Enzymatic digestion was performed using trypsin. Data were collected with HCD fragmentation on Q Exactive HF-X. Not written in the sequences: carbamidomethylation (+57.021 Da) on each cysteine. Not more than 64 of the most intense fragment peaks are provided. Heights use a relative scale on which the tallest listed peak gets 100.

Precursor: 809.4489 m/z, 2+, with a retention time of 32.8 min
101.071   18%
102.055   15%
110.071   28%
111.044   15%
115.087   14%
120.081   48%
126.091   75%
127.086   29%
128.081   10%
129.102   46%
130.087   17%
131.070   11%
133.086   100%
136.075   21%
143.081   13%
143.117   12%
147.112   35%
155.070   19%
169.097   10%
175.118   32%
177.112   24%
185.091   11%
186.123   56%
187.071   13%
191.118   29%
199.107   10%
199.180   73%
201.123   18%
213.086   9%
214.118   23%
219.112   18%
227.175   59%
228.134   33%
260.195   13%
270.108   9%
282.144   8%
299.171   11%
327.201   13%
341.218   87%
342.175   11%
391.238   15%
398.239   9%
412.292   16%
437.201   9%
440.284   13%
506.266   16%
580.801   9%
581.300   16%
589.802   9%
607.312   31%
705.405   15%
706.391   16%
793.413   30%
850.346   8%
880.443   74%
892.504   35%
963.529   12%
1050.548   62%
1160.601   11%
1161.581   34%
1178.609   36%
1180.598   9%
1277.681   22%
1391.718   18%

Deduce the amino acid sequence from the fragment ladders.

The neutral mass of the precursor (m/z 809.4489, 2+) is 1616.883 Da.

y ladder (C-terminus first), start = water + proton (19.018):
y1 147.112: +128.094 = K
y2 260.195: +113.083 = L/I
y3 391.238: +131.043 = M
y4 506.266: +115.028 = D
y5 607.312: +101.046 = T
y7 793.413: +186.101 = a gap consistent with S + V
y8 880.443: +87.030 = S
y ion 1050.548: +170.105 = a gap consistent with A + V, or G + L/I
y ion 1178.609: +128.061 = Q
y ion 1277.681: +99.072 = V
y ion 1391.718: +114.037 = N
The last y ion falls 226.17 short of MH+, which corresponds to possibly L/I + L/I

Series: b; read from: N-terminus; start: a proton (1.007):
b2 227.175: +226.168 = possibly L/I + L/I
b3 341.218: +114.043 = N
b4 440.284: +99.066 = V

That gives {226.168}NVQ{170.105}S{186.101}TDMLK; these steps do not settle the rest. L stands for leucine or isoleucine, which have the same mass.

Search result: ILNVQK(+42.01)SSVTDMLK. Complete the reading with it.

- IL: calculated 226.168, observed 226.168
- K(+42.01): calculated 170.106, observed 170.105
- SV: calculated 186.100, observed 186.101
The whole peptide comes to 1616.881 Da, against 1616.883 measured.

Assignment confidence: 99%
Peak annotations:
147.112 y1
260.195 y2
391.238 y3
506.266 y4
607.312 y5
793.413 y7
880.443 y8
1050.548 y9
1178.609 y10
589.802 y10++
1277.681 y11
1391.718 y12
227.175 b2
341.218 b3
440.284 b4
129.102 y1-H2O
130.087 y1-NH3
1160.601 y10-H2O
1161.581 y10-NH3
580.801 y10-H2O++
581.300 y10-NH3++
199.180 a2
412.292 a4
186.123 internal-NV-CO
201.123 internal-VT
214.118 internal-NV
228.134 internal-LN
299.171 internal-QK(+42.01)
327.201 internal-LNV
342.175 internal-NVQ
398.239 internal-VQK(+42.01)
101.071 imm(Q)
126.091 imm(K(ac)-NH3)
143.117 imm(K(ac))